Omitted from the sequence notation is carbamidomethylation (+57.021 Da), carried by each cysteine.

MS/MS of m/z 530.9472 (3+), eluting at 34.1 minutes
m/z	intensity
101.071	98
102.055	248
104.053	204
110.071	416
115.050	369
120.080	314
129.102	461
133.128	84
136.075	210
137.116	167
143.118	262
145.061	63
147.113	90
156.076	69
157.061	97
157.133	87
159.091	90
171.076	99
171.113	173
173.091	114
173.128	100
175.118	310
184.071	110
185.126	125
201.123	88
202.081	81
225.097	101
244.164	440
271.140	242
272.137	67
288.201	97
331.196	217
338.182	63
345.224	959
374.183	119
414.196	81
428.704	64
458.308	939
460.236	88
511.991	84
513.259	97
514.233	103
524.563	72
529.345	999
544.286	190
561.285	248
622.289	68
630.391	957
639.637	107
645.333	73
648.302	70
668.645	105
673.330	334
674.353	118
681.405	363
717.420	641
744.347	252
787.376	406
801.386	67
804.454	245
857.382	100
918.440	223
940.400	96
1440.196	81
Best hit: [Carbamyl]-AMKAVENSSTAIGIR, probability 0.99
Molecular formula: C65H115N21O23S
Mass error: +0.1 ppm
Bond coverage: 12 of 14
Protein match: Proteasome subunit alpha type-3 (PSMA3, P25788)
Species: Homo sapiens
Peak annotations: 175.118 -> y1, 288.201 -> y2, 345.224 -> y3, 458.308 -> y4, 529.345 -> y5, 630.391 -> y6, 717.420 -> y7, 804.454 -> y8, 115.050 -> b1, 374.183 -> b3, 544.286 -> b5, 673.330 -> b6, 787.376 -> b7, 857.382 -> b8-NH3, 428.704 -> b8-H2O 2+, 645.333 -> a6, 143.118 -> int. AV-CO, 157.133 -> int. AI-CO, 171.113 -> int. AV, 173.091 -> int. TA, 184.071 -> int. NS-H2O, 185.126 -> int. AI, 202.081 -> int. NS, 414.196 -> int. AVEN, 102.055 -> Imm-E, 104.053 -> Imm-M

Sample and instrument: The sample was obtained from Homo sapiens. MS/MS fragmentation: HCD.